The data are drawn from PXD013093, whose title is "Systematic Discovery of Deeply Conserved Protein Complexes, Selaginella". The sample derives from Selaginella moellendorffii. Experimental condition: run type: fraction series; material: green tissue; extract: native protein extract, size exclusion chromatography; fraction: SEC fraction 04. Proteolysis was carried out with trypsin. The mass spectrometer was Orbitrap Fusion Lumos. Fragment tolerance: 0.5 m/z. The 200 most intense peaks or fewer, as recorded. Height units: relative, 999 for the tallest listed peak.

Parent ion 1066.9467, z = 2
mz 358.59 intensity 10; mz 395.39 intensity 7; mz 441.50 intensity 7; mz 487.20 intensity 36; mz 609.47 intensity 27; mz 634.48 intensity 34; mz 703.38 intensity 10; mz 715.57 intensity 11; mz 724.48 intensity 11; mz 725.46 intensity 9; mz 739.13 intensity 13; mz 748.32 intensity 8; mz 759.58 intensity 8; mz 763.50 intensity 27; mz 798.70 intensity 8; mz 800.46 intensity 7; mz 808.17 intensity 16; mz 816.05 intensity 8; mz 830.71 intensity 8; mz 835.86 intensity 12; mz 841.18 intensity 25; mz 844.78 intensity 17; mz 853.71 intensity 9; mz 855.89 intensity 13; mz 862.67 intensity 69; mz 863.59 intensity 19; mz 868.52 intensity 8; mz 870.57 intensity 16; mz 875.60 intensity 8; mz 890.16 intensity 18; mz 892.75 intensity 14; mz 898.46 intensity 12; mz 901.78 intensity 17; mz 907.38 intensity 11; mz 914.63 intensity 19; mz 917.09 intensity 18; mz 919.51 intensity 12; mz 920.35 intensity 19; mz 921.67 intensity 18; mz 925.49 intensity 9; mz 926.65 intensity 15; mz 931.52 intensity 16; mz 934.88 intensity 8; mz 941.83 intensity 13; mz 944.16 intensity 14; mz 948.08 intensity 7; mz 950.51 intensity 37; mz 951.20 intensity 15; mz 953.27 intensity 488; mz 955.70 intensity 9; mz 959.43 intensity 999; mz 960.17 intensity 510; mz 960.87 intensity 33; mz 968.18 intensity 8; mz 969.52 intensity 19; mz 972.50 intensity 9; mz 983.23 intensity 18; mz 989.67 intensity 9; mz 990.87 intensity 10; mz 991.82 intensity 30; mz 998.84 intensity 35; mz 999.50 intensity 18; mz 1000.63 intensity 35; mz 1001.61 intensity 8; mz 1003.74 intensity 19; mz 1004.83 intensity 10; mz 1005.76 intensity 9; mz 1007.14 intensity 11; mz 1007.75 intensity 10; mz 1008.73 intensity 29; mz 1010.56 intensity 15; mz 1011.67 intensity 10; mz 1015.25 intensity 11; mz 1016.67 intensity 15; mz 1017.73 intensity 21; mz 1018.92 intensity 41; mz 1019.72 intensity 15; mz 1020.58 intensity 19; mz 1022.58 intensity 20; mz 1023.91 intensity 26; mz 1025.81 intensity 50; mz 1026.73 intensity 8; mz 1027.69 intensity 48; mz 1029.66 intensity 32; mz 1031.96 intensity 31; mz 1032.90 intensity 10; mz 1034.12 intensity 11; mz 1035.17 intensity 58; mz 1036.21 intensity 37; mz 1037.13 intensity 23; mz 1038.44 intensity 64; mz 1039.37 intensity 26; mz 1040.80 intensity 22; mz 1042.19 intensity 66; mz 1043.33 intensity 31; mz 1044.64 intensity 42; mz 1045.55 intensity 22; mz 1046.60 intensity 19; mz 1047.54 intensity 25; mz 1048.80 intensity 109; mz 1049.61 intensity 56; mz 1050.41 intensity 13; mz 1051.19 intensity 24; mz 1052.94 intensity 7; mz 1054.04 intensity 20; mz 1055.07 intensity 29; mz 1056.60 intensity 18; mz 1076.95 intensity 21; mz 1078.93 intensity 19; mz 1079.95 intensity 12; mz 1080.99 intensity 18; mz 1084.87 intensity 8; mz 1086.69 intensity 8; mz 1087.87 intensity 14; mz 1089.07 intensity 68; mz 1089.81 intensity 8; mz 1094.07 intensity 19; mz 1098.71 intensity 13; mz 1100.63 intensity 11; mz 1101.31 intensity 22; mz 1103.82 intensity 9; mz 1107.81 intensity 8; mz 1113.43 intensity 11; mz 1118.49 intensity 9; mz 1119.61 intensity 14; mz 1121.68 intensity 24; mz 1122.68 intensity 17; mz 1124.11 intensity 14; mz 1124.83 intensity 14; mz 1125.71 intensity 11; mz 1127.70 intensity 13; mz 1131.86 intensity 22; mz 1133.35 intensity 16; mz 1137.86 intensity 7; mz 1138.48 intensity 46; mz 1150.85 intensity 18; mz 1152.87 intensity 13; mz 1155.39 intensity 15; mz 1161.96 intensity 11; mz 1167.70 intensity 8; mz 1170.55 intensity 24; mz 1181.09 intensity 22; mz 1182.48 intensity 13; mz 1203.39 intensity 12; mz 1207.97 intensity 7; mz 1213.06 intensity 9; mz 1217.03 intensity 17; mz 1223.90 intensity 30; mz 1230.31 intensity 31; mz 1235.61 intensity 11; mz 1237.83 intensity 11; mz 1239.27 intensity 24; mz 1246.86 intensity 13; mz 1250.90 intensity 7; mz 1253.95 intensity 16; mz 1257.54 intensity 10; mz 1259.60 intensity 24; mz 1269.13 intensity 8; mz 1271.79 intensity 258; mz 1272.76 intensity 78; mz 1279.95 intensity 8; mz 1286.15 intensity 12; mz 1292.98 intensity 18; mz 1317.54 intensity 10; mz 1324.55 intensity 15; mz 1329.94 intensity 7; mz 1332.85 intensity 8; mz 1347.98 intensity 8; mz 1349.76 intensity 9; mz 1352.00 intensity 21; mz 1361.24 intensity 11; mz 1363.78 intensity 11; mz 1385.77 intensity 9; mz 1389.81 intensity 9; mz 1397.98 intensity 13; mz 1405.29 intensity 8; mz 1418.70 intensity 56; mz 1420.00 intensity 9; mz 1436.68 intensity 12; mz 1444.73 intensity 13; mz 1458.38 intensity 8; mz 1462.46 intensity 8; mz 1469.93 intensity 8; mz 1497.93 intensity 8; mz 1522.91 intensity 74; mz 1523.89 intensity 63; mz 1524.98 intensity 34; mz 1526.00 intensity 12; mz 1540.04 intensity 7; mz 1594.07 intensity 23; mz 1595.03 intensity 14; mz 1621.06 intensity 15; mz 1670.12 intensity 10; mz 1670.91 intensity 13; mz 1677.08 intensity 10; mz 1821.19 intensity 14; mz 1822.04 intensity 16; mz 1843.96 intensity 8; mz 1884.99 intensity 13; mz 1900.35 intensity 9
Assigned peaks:
mz,ion
1000.63,y10
1271.79,y13 +PSS
1418.70,y14 +F
953.27,y18^2+
862.67,b7
959.43,b8 +P
863.59,b7 13C
1001.61,y10 13C
1272.76,y13 13C
Best candidate: EVPMEEFPSSSDSSSSESSK (prob. 0.85); something else (prob. 0.15)
PTMs: none | Error: +2.3 ppm | Matched intensity: 34% | Observed mass: 2131.879 Da | Stretches of unproven order: E1-V2, P3-E6, S11-K20